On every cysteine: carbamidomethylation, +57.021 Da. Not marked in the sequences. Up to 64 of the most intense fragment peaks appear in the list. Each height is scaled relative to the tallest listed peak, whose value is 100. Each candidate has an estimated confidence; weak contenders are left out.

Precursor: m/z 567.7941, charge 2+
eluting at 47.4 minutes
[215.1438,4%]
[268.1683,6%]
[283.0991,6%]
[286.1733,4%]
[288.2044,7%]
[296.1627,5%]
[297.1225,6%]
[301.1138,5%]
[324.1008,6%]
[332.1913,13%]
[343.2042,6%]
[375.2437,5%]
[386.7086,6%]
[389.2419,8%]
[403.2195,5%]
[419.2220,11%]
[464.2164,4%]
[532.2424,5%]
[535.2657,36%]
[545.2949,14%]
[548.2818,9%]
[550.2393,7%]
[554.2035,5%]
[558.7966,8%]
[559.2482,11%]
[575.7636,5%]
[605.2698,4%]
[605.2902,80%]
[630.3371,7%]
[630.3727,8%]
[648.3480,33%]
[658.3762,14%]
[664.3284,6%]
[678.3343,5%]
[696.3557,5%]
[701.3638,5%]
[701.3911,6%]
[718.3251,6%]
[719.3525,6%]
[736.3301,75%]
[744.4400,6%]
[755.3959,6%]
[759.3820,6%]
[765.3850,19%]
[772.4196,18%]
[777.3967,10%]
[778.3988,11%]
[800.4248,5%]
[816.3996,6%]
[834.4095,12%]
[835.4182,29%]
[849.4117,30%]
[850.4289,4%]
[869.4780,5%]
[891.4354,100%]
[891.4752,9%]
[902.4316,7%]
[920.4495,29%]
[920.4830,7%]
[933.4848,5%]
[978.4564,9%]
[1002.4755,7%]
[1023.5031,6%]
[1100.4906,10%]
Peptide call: LTALMGESGAGK
Confidence: 99%
Runners-up: n/a
Modifications: none
Elemental formula: C47H83N13O17S
Calculated monoisotopic mass: 1133.5751 Da
Mass error: -1.2 ppm
Species: Schizosaccharomyces pombe
Neutral mass: 1133.574 Da
Annotation: [(605.2902, "y7"), (736.3301, "y8"), (849.4117, "y9"), (920.4495, "y10"), (332.1913, "y4"), (419.2220, "y5"), (558.7966, "p-H2O^2+"), (902.4316, "y10-H2O"), (718.3251, "y8-H2O"), (268.1683, "b3-H2O"), (286.1733, "b3")]
Further peaks fit a co-eluting peptide: DQGGELCSLR (2+, m/z 567.76): y2 288.2044, b3 301.1138, y4 535.2657, y5 648.3480, y7 834.4095, y8 891.4354

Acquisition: The sample analysed here came from Schizosaccharomyces pombe 927. Recorded for this sample: material: mitochondria; extract: anti-cMyc immunoprecipitate. The protease used was trypsin. Acquisition instrument: timsTOF Pro.